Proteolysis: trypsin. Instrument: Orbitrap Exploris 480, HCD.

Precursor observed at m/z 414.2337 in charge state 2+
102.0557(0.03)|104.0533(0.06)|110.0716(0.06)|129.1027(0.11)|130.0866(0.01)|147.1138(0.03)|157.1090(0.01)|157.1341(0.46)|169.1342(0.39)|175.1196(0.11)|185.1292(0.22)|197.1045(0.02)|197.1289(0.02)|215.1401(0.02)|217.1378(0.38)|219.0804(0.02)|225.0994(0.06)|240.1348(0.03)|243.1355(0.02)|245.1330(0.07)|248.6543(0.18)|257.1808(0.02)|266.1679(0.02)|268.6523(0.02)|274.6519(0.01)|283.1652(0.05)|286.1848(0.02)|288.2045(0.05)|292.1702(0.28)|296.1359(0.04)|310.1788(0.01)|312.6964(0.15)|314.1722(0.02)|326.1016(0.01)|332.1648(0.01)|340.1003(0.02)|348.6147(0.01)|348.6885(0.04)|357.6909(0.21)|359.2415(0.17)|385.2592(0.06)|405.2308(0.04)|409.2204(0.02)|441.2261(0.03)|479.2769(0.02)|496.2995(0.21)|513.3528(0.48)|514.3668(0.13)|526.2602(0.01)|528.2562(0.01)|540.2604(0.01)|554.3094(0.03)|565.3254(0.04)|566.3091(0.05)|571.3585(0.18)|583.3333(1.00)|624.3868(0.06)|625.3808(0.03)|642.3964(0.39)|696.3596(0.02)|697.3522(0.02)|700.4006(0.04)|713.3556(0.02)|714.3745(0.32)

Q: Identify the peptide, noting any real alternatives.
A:
1) LMSHALR (prob. 0.99)

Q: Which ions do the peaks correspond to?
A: M immonium = 104.0533, H immonium = 110.0716, y1-18 = 157.1090, AL-28 internal = 157.1341, y1 = 175.1196, AL internal = 185.1292, SH-28 internal = 197.1045, a2 = 217.1378, MS internal = 219.0804, SH internal = 225.0994, b2 = 245.1330, y4^2 = 248.6543, y5-18^2 = 283.1652, y2 = 288.2045, y5^2 = 292.1702, SHA internal = 296.1359, b3 = 332.1648, y6-18^2 = 348.6885, y6^2 = 357.6909, y3 = 359.2415, precursor-18^2 = 405.2308, SHAL internal = 409.2204, y4-17 = 479.2769, y4 = 496.2995, b5 = 540.2604, y5-18 = 565.3254, y5-17 = 566.3091, y5 = 583.3333, y6-18 = 696.3596, y6-17 = 697.3522, y6 = 714.3745